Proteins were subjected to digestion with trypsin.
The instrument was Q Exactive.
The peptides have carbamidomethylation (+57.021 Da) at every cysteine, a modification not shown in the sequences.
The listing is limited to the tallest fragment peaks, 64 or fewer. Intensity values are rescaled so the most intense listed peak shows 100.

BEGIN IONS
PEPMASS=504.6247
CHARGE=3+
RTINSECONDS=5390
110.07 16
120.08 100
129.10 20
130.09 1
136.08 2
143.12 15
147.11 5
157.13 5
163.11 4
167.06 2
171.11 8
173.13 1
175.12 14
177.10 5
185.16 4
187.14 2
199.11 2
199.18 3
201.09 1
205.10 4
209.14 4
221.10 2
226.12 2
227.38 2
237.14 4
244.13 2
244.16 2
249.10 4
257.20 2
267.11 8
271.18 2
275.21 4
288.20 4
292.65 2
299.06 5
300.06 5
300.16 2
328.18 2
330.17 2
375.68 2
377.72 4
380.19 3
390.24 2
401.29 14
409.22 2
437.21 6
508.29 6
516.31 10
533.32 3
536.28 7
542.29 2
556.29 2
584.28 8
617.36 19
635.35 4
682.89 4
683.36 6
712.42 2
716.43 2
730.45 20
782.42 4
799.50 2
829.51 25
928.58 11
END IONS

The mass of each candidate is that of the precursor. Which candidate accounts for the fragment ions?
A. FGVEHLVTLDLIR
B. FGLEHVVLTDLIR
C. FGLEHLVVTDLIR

B, peptide FGLEHVVLTDLIR. How many b and y ions match? 11 for A, 16 for B and 13 for C.

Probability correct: 99%
Fragment matches: 175.12 y1 | 288.20 y2 | 401.29 y3 | 516.31 y4 | 617.36 y5 | 730.45 y6 | 829.51 y7 | 928.58 y8 | 533.32 y9++ | 682.89 y12++ | 205.10 b2 | 584.28 b5 | 292.65 b5++ | 683.36 b6 | 782.42 b7 | 556.29 b10++ | 271.18 y2-NH3 | 177.10 a2 | 143.12 int(GL-CO) | 171.11 int(GL) | 209.14 int(HV-CO) | 237.14 int(HV) | 249.10 int(EH-H2O) | 267.11 int(EH) | 300.16 int(GLE) | 330.17 int(LTD) | 380.19 int(LEH) | 437.21 int(GLEH) | 110.07 H immonium | 120.08 F immonium